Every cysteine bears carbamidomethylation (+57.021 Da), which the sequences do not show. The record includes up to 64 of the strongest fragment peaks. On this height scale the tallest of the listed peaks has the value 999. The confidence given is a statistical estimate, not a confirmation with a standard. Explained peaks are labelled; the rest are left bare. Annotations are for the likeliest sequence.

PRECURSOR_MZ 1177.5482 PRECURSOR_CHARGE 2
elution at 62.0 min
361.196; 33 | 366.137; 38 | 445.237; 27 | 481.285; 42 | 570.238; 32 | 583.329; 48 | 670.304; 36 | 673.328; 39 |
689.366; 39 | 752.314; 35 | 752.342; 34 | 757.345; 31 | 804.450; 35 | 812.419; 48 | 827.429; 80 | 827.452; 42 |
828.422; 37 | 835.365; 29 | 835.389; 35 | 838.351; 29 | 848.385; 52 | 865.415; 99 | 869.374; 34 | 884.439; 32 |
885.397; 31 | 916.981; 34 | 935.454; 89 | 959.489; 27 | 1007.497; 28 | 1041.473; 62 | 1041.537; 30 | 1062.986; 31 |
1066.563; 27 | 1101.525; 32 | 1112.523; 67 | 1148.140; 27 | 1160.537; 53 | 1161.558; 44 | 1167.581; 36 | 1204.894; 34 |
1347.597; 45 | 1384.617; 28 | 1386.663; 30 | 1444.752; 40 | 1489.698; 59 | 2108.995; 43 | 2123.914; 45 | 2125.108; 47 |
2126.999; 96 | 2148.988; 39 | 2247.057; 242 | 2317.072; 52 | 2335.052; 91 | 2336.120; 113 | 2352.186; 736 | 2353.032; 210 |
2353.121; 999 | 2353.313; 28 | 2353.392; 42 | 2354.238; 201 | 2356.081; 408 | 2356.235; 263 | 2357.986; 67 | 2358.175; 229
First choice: unidentified

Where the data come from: Taxon: Chryseobacterium nematophagum. Sample details: material: culture supernatant (secreted proteins); time: overnight culture; extract: TCA precipitation. Proteolysis: trypsin. Instrument | timsTOF HT.